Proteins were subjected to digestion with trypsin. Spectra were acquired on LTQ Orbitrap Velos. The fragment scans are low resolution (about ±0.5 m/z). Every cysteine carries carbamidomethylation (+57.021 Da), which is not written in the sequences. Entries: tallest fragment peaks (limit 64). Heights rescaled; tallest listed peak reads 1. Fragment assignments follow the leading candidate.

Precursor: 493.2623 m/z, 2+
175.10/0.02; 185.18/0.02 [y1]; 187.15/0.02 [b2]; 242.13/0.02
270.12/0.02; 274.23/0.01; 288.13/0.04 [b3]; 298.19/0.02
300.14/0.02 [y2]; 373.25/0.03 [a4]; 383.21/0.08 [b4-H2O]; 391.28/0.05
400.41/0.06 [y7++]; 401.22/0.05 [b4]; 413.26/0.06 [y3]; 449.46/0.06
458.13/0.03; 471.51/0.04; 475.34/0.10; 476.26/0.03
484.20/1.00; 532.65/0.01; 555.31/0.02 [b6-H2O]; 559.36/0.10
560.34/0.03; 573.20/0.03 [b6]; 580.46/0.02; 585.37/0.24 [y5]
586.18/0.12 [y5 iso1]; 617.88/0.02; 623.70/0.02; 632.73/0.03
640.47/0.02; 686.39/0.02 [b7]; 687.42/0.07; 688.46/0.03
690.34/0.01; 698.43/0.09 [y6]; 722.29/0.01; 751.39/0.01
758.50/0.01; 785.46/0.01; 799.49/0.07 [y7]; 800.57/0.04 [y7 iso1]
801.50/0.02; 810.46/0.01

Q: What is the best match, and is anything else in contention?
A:
- DATLTALDR(+10.01) (99%)

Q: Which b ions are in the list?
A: b2, b3, b4, b6 and b7.

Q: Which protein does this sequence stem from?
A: Trifunctional enzyme subunit alpha, mitochondrial (HADHA, P40939), residues 391 to 399.